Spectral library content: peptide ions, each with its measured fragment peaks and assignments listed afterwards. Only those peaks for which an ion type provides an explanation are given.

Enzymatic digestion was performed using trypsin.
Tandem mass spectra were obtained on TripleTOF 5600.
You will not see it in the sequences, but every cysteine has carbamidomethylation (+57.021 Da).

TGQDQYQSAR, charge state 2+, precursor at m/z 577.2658
244.092 [26.5%] (internal QD)
301.114 [19.9%] (internal GQD)
333.191 [74.2%] (y3)
402.155 [21.7%] (b4)
461.245 [34.9%] (y4)
535.212 [13.2%] (internal QDQY)
568.755 [13.2%] (p-NH3²⁺)
624.311 [86.1%] (y5)
735.356 [13.2%] (y6-NH3)
752.366 [100.0%] (y6)
867.407 [79.5%] (y7)
995.452 [53.0%] (y8)
Certainty: confident